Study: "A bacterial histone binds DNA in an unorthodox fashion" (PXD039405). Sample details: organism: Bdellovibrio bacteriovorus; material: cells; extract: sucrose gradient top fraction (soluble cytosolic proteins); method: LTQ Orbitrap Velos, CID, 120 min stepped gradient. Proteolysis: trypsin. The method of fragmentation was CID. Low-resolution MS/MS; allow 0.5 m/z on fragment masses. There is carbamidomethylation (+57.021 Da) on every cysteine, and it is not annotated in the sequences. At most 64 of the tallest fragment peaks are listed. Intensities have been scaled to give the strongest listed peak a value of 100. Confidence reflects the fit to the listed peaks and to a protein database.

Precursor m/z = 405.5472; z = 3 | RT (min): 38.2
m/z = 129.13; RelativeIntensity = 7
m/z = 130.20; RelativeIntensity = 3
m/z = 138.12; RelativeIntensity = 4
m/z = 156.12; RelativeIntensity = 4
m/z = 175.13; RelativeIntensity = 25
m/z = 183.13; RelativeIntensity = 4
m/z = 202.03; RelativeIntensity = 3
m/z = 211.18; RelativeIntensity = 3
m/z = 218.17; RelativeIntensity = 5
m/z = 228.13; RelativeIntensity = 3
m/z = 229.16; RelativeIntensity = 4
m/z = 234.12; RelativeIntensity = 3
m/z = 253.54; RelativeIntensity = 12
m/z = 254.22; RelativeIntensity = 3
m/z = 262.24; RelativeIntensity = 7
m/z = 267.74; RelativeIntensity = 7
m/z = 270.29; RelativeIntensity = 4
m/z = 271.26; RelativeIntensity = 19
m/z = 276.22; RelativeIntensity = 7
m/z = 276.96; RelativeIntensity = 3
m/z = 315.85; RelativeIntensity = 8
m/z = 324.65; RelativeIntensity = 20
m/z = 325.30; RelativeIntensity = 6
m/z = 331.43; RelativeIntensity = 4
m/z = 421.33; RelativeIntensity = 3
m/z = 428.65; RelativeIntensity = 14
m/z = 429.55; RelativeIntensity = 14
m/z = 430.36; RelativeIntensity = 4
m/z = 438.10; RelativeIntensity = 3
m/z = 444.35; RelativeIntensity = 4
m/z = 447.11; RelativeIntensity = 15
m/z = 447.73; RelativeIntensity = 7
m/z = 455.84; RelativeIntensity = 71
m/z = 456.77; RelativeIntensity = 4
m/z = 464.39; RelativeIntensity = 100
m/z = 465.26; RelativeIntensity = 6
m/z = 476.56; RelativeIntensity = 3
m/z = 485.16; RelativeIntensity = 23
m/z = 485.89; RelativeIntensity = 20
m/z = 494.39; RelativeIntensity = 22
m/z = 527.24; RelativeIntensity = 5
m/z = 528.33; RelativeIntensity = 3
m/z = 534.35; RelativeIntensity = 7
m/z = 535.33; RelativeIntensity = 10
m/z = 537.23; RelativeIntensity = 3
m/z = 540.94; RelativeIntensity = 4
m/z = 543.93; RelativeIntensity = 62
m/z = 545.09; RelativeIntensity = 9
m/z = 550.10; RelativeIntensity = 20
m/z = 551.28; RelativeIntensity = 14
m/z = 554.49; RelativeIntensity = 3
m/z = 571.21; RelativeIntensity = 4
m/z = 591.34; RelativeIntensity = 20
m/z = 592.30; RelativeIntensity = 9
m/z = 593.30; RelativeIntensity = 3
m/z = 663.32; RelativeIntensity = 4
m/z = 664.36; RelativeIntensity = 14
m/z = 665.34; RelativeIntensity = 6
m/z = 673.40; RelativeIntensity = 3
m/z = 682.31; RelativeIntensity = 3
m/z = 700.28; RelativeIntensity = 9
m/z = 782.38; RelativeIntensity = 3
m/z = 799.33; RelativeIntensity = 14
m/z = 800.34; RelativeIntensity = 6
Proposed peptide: KVEGHNFDIR [0.99]
PTMs: none
Formula: C53H83N17O16
Bonds covered: 6 of 9
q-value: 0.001
From protein: Protein translocase subunit SecA (secA, Q6MR29)
Location: 620-629
Taxon: Bdellovibrio bacteriovorus
Measured neutral mass: 1213.620 Da
Assignments:
ion	m/z
y1	175.13
b2-NH3	211.18
b2	228.13
y2-NH3	271.26
b8++	464.39
y8++	494.39
y9++	543.93
y4	550.10
y5	664.36